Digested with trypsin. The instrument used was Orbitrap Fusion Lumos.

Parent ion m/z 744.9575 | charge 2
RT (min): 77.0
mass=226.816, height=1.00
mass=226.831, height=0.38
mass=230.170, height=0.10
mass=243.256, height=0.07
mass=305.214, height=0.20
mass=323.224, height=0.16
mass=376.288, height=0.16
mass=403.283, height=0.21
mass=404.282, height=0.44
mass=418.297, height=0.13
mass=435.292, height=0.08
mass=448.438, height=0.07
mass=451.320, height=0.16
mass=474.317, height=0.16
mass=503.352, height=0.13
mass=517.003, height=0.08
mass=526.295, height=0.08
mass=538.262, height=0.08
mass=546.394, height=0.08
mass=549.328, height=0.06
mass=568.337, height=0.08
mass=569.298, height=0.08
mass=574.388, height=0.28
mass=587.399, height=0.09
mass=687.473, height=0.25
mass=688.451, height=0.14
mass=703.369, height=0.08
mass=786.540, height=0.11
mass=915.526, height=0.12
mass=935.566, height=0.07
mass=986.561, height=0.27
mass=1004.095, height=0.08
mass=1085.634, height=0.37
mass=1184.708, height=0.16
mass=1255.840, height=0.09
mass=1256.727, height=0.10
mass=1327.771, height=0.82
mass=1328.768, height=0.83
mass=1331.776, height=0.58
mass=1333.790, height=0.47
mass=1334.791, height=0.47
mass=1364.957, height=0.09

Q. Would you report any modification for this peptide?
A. Yes. To report: a TMTpro tag on the N-terminus.

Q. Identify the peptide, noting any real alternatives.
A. (+304.21)-VVAIVTAVQER [near certain, 99%]

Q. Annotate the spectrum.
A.
404.282 → b1
1085.634 → y10
574.388 → b3
986.561 → y9
687.473 → b4
305.214 → cleaved tag
376.288 → a1
503.352 → b2
915.526 → y8
786.540 → b5
546.394 → a3
703.369 → y6